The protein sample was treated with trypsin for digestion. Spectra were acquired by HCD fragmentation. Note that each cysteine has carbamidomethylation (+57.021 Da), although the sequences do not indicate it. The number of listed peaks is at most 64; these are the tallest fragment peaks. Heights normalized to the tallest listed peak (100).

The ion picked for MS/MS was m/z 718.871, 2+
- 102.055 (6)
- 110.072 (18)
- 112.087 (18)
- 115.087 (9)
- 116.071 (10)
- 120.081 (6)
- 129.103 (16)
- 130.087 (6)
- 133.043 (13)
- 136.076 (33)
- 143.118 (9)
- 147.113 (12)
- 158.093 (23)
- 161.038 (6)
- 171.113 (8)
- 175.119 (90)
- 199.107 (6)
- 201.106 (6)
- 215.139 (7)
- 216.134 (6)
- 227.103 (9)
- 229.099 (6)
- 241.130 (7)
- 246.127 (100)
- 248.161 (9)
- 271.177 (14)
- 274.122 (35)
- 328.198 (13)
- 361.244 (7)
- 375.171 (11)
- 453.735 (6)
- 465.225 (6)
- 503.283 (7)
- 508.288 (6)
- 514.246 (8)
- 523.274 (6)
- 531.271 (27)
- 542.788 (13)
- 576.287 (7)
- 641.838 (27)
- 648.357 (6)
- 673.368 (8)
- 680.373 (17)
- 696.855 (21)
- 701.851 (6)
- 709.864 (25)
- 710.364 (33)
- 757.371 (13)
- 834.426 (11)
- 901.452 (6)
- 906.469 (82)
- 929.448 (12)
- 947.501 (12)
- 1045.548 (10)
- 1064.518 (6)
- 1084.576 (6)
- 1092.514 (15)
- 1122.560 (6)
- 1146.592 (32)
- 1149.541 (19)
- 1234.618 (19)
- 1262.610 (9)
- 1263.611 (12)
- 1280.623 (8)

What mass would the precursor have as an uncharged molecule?
In daltons, 1435.727, from (m/z − 1.00728) × 2.

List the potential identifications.
CITRPETAYGLR
Estimated confidence: firm

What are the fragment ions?
imm(E) (102.055), imm(R-NH3) (112.087), a1 (133.043), imm(Y) (136.076), GL-CO internal (143.118), y1-NH3 (158.093), GL internal (171.113), y1 (175.119), PE-CO internal (199.107), IT internal (215.139), PE internal (227.103), a2 (246.127), y2-NH3 (271.177), b2 (274.122), y3-NH3 (328.198), b3 (375.171), y8(2+) (453.735), b8(2+) (465.225), y4 (508.288), b4-NH3 (514.246), y9-NH3(2+) (523.274), b4 (531.271), y6 (680.373), precursor-H2O(2+) (709.864), precursor-NH3(2+) (710.364), b6 (757.371), a8 (901.452), y8 (906.469), b8 (929.448), y9-NH3 (1045.548), a9 (1064.518), b9 (1092.514), y10-NH3 (1146.592), b10 (1149.541), a11 (1234.618), b11 (1262.610), b11 M+1 (1263.611)

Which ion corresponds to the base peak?
m/z 246.127 is assigned as a2, that is, the first 2 residues (CI), charge 1+, minus CO.